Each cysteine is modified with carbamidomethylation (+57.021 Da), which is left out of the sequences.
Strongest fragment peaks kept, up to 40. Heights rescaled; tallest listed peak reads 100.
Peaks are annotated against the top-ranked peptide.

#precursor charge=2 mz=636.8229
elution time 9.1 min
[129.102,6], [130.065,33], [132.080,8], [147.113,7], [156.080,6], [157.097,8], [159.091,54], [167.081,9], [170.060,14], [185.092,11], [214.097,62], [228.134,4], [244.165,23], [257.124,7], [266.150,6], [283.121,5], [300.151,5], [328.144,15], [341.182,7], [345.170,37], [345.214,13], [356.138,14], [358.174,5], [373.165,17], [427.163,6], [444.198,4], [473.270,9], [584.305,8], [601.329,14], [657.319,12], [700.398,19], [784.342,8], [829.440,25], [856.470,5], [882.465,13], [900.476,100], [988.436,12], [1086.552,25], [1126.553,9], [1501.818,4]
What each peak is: 900.476 -> y8, 159.091 -> imm W, 345.170 -> a2, 829.440 -> y7, 1086.552 -> y9, 244.165 -> y2, 700.398 -> y6, 373.165 -> b2, 601.329 -> y5, 345.214 -> y3, 882.465 -> y8-18, 473.270 -> y4, 584.305 -> y5-17, 147.113 -> y1, 257.124 -> int(QQ), 129.102 -> y1-18, 358.174 -> int(QQT), 228.134 -> int(VQ), 444.198 -> b3
Peptide matches:
1) WWAEVQQTPK: almost certain, 99%
Calculated mass: 1271.6299 Da | Precursor mass error: +1.1 ppm | Explained intensity: 60% | Cleavages seen: 9 of 9 | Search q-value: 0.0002

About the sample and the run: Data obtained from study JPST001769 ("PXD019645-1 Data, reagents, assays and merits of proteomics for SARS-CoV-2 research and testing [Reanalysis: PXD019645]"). The data also served to build spectral libraries for DIA and PRM assays of SARS-CoV-2 proteins. For digestion, trypsin was used. Instrument: Orbitrap Fusion Lumos.